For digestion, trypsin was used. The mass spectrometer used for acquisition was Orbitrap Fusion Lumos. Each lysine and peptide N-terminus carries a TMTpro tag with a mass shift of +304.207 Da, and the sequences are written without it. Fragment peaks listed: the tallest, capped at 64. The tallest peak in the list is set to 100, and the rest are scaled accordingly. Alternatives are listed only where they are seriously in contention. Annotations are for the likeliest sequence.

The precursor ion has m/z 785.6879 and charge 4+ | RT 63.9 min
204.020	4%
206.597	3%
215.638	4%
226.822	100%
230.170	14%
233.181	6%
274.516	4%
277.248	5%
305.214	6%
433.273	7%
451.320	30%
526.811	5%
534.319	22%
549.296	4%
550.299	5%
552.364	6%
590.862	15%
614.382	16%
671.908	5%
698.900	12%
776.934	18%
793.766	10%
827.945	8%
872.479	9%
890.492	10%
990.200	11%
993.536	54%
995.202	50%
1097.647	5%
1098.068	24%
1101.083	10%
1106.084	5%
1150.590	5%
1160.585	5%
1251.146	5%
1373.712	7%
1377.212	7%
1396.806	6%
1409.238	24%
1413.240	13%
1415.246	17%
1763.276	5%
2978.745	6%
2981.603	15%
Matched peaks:
451.320 → y1
614.382 → y2
890.492 → y4
872.479 → y8^2
534.319 → b4^2
590.862 → b5^2
698.900 → b7^2
827.945 → b9^2
793.766 → b12^3
305.214 → whole tag
Hits:
1. NKSEITDEEYKEFYK (confidence 0.99)
Monoisotopic mass: 3138.7231 Da
Precursor mass error: -0.2 ppm
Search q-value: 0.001
Observed mass: 3138.722 Da
Stretches of unproven order: N1-E4, T6-D7, Y10-K11